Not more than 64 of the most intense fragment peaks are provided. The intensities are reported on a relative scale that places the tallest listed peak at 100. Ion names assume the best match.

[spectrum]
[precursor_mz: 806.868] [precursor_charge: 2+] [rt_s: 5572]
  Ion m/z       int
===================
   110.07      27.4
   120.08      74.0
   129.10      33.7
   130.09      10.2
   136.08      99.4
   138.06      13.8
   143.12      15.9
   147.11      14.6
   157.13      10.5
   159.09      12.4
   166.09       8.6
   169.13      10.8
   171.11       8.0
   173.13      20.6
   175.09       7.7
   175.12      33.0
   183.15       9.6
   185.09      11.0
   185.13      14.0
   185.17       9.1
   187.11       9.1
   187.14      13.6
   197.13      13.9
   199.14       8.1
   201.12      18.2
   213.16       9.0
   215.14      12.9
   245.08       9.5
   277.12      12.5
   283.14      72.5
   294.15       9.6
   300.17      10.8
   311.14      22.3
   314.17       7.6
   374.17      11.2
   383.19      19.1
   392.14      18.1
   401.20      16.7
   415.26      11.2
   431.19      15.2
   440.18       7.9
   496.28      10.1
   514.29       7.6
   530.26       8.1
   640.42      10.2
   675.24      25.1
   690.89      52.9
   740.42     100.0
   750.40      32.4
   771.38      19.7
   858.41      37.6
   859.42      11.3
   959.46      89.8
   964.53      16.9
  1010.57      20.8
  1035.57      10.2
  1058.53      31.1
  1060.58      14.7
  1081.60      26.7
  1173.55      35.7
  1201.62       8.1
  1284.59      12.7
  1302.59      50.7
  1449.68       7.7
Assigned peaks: y1+ +R 175.12, y6+ 771.38, y7+ +S 858.41, y8+ +T 959.46, y9+ +V 1058.53, y10+ +D 1173.55, y11+ +E 1302.59, y12+ +F 1449.68, b2+ +YF 311.14, b3+ +E 440.18, y11-H2O+ 1284.59, a2+ 283.14, internal VT-CO 173.13, internal VT 201.12, internal ED 245.08, internal FE 277.12, internal FED 392.14, imm. F 120.08, imm. Y 136.08
Assignment: YFEDVTSSNTFFR
Estimated confidence: 99%
Intensity explained: 48%
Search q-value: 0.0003
Protein match: Synaptic vesicle glycoprotein 2A (SV2A, Q29397)
Residues: 535-547
Neutral mass: 1611.721 Da
Peptide ends: one end was not made by the enzyme
Order not fixed by the main ion series: S8-F12

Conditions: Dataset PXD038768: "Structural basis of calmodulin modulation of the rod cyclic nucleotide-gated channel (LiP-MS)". Taxon: Bos taurus. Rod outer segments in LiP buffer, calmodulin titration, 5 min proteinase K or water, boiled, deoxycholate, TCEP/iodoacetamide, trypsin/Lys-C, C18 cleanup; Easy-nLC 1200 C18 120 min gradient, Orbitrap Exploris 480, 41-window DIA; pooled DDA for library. Sample details: material: rod outer segment membranes. For digestion, trypsin was used. The fragmentation method was HCD, and the measurements were made on Orbitrap Exploris 480.